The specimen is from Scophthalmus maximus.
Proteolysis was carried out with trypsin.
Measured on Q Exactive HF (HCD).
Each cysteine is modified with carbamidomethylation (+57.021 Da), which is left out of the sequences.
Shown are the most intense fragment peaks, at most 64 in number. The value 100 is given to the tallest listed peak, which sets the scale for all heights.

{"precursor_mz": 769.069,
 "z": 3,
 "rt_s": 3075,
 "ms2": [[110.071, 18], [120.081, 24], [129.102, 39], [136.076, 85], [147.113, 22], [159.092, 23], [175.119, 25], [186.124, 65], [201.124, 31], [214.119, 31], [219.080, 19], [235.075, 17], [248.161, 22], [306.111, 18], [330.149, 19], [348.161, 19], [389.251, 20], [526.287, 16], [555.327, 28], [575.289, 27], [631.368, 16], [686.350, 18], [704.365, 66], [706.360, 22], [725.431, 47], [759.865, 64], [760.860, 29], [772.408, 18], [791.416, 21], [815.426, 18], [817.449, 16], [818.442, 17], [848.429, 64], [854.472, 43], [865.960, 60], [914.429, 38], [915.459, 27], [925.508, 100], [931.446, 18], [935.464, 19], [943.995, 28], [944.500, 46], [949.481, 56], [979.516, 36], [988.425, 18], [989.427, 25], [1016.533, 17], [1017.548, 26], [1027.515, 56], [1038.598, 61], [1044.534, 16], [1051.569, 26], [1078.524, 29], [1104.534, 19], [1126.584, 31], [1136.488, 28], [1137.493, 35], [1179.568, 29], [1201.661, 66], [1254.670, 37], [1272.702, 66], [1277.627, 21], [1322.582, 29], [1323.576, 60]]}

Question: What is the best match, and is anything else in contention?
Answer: ISM[Oxidation]AGVTSGNVAYLAEGIHAVTK
Conf.: almost certain

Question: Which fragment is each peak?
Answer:
| m/z | ion |
|---|---|
| 110.071 | imm(H) |
| 129.102 | y1-H2O |
| 136.076 | imm(Y) |
| 147.113 | y1 |
| 186.124 | internal NV-CO |
| 201.124 | b2 |
| 214.119 | internal NV |
| 219.080 | internal M[Oxidation]A |
| 235.075 | internal SM[Oxidation] |
| 248.161 | y2 |
| 306.111 | internal SM[Oxidation]A |
| 330.149 | b3-H2O |
| 348.161 | b3 |
| 555.327 | y5 |
| 575.289 | b6 |
| 725.431 | y7 |
| 815.426 | y16^2 |
| 854.472 | y8 |
| 865.960 | y17^2 |
| 925.508 | y9 |
| 935.464 | b19-H2O^2 |
| 943.995 | y19^2 |
| 944.500 | y19^2+i |
| 979.516 | y20^2 |
| 1038.598 | y10 |
| 1044.534 | y21-NH3^2 |
| 1104.534 | b12 |
| 1201.661 | y11 |
| 1254.670 | y12-H2O |
| 1272.702 | y12 |

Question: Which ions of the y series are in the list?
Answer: y1, y2, y5, y7, y8, y9, y10, y11, y12, y16, y17, y19 and y20.

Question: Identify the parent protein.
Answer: Aspartate aminotransferase (LOC118301809, A0A8D3C9M4), residues 419 to 441 (shared; other genes: 1).

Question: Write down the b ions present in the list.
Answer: b2, b3, b6 and b12.